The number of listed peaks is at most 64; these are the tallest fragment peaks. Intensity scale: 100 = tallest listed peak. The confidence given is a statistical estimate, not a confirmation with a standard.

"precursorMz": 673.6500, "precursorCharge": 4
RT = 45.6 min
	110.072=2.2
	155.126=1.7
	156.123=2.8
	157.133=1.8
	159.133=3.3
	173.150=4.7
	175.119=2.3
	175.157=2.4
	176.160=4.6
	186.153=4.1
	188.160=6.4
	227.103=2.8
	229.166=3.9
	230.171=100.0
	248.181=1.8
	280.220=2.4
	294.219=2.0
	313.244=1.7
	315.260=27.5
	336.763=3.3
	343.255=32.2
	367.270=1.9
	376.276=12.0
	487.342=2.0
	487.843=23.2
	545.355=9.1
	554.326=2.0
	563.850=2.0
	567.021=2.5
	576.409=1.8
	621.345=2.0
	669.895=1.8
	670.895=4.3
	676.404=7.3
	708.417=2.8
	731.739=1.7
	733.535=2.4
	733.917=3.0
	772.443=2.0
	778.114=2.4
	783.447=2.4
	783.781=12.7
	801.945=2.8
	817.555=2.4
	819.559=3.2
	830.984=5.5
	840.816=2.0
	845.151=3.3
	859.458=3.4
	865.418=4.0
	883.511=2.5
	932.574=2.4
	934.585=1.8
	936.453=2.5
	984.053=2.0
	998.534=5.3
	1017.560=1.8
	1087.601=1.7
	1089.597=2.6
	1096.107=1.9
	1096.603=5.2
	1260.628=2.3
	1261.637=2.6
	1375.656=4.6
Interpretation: (+229.16)-IPE(+14.02)GEK(+229.16)VDFDDIQK(+229.16)K(+229.16)
Probability correct: 45%
Lower-ranked matches: (+229.16)-IPEGE(+14.02)K(+229.16)VDFDDIQK(+229.16)K(+229.16) - 45%
Protein: Troponin T, fast skeletal muscle (Tnnt3, Q9QZ47); Species: Mus musculus
Peak labels for the first candidate:
230.171,whole tag
315.260,a1
343.255,b1
367.270,y2 2+
376.276,y1
487.843,y4 2+
545.355,y5 2+
563.850,b6 2+
670.895,b8 2+
676.404,y7 2+
733.535,y2
733.917,y8 2+
783.447,y9 2+
783.781,y14 3+
801.945,b10 2+
859.458,b11 2+
883.511,PE(+14.02)GEK(+229.16)V internal

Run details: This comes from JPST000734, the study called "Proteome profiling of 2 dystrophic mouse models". Origin (species): Mus musculus. Sample conditions: strain: C57BL/6 background; material: tibialis anterior muscle; health: mixed: healthy and Duchenne muscular dystrophy models; time: 16 weeks of age; multiplexed genotypes: wild type, mdx, mdx52 (3 mice each); fraction: IEF fraction 71. The protease used was trypsin. Tandem mass spectra were obtained on Q Exactive by means of HCD fragmentation.